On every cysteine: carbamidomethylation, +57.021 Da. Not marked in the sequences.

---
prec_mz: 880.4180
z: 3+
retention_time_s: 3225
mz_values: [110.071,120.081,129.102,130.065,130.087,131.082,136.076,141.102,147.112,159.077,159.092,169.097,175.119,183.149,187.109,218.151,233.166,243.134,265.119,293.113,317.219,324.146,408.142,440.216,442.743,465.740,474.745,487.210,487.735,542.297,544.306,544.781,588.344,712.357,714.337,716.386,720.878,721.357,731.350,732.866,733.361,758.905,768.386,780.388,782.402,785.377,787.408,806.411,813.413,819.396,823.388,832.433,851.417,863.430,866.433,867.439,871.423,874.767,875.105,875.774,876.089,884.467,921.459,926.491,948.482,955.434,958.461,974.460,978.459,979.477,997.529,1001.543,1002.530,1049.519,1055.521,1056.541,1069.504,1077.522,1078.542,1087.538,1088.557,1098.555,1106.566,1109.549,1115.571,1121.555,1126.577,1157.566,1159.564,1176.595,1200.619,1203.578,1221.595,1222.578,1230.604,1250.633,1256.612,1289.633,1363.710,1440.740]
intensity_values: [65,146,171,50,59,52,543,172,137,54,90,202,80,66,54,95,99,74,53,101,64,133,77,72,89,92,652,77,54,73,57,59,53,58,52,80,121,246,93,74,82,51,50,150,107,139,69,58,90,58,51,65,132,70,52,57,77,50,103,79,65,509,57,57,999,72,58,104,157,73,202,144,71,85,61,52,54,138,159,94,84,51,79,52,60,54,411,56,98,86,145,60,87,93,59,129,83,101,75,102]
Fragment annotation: y1-18 = 129.102, y1-17 = 130.087, internal GT-28 = 131.082, imm Y = 136.076, a2 = 141.102, y1 = 147.112, internal GT = 159.077, b2 = 169.097, y2 = 218.151, internal LE = 243.134, internal EY-28 = 265.119, internal EY = 293.113, y3 = 317.219, internal YED = 408.142, y9-64^2+ = 442.743, y9-18^2+ = 465.740, y9^2+ = 474.745, b5 = 542.297, y11-18^2+ = 544.781, y7 = 780.388, b7 = 785.377, y8 = 851.417, b8-18 = 866.433, b8-17 = 867.439, b8 = 884.467, y9 = 948.482, b9 = 997.529, y10 = 1049.519, y11-18 = 1088.557, y11 = 1106.566, b10-17 = 1109.549, b10 = 1126.577, y12-18 = 1203.578, y12 = 1221.595, b11 = 1289.633
Peptide candidates:
1. APPIYNEVLEYEDGTPATM[Oxidation]SQVAK	fairly high
Mods: oxidation on M19; Mass error: -5.7 ppm; Matched intensity: 53%; Precursor neutral mass: 2638.232 Da

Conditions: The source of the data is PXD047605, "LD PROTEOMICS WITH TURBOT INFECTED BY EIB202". Sample species: Scophthalmus maximus. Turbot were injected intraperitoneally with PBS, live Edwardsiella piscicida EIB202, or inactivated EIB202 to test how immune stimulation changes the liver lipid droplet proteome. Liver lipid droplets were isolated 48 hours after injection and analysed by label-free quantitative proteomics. Sample conditions: material: liver lipid droplets; time: 48 hours post-injection; treatment: PBS injection (control). Digestion: trypsin. Fragmentation by HCD; spectra measured on Q Exactive HF.